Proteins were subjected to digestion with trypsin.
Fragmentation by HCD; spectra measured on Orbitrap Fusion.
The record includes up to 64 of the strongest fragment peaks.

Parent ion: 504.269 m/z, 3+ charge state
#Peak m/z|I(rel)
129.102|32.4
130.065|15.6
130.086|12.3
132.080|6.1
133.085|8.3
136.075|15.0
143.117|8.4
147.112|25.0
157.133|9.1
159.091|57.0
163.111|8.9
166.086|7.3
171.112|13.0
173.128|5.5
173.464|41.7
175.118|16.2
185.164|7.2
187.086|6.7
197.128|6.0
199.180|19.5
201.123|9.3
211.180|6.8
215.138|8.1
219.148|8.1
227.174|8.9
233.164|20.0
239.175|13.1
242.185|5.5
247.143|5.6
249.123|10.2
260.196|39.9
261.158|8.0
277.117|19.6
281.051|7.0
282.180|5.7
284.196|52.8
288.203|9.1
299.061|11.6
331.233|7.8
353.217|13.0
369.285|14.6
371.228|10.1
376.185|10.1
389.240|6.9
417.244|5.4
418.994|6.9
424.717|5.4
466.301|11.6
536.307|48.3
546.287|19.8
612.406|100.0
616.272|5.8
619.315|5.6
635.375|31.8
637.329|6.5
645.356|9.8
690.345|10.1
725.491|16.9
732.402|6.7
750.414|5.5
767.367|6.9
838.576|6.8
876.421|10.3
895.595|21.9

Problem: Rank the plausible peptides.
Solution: LFKDDAWVFELK, probability 99%

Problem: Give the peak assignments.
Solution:
y(1)-H2O 129.10
y(1)-NH3 130.09
y(1) 147.11
imm W 159.09
a(2) 233.16
y(2)-H2O 242.19
y(2) 260.20
b(2) 261.16
y(3)-H2O 371.23
int(VFE) 376.19
y(3) 389.24
y(4) 536.31
y(5) 635.38
b(6) 690.35
b(7) 876.42

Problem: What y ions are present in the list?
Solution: y1, y2, y3, y4 and y5.

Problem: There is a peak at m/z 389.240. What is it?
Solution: The peak at m/z 389.240 is assigned to y(3), which represents the last 3 residues (ELK), charge 1+.

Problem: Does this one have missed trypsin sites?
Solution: 1, namely after K3.

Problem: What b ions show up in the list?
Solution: b2, b6 and b7.